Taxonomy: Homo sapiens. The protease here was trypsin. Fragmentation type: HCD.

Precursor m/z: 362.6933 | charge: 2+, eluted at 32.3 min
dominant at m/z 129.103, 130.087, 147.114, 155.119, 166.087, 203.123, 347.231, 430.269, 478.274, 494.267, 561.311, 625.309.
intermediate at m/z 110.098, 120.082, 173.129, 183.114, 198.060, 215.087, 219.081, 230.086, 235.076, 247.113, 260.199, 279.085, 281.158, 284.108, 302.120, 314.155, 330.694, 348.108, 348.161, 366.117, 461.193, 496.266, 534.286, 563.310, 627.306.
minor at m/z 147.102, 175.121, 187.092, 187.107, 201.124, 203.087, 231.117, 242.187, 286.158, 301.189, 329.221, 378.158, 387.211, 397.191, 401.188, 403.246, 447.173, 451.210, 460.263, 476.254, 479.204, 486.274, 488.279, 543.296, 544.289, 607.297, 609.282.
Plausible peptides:
1) VM[Oxidation]MSLK: fair
2) VMM[Oxidation]SLK: speculative
The peaks do not settle the modification site.
Precursor neutral mass: 723.372 Da
Fragment ions for the first candidate: 129.10 = y1-H2O; 130.09 = y1-NH3; 147.11 = y1; 183.11 = b2-CH4SO; 242.19 = y2-H2O; 247.11 = b2; 260.20 = y2; 314.16 = b3-CH4SO; 329.22 = y3-H2O; 330.69 = precursor-CH4SO++; 347.23 = y3; 348.11 = internal M[Oxidation]MS-H2O; 366.12 = internal M[Oxidation]MS; 378.16 = b3; 401.19 = b4-CH4SO; 447.17 = b4-H2O; 460.26 = y4-H2O; 478.27 = y4; 479.20 = internal M[Oxidation]MSL; 561.31 = y5-CH4SO; 607.30 = y5-H2O; 625.31 = y5